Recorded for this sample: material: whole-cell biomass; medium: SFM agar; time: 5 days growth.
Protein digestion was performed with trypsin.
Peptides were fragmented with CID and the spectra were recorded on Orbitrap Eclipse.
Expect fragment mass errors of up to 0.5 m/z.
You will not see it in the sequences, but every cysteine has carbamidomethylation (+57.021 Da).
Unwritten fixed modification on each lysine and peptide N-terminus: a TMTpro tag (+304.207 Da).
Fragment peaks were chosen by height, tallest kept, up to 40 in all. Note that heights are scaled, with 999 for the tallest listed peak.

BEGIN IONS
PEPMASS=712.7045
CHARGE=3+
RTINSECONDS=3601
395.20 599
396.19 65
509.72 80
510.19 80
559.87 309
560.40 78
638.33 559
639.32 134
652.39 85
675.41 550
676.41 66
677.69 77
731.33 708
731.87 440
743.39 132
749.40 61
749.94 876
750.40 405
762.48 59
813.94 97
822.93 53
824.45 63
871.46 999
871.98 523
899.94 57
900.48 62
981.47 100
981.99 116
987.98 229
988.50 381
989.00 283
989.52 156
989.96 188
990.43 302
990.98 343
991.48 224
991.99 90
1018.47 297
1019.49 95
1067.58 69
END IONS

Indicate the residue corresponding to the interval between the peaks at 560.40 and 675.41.
That is a gap of 115.01, so it matches aspartate (D) (residue mass 115.03).

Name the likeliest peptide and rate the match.
AALDSLSRPPADQDGYR 99%

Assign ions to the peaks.
- 395.20: y3
- 396.19: y3 13C
- 509.72: y9²⁺
- 510.19: y4
- 559.87: b8²⁺
- 560.40: b3
- 638.33: y5
- 639.32: y5 13C
- 675.41: b4
- 676.41: b4 13C
- 731.33: y13²⁺
- 749.94: b12²⁺
- 762.48: b5
- 813.94: b13²⁺
- 824.45: y7
- 871.46: b14²⁺
- 899.94: b15²⁺
- 981.99: b16²⁺
- 1018.47: y9
- 1019.49: y9 13C

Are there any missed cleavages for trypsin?
Count: 0.

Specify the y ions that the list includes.
y3, y4, y5, y7, y9 and y13.

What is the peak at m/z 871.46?
m/z 871.46 represents b14²⁺, namely the first 14 residues (AALDSLSRPPADQD), charge 2+.

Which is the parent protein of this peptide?
Putative secreted protein (KY5_0310c, A0A291Q1F6), residues 325 to 341.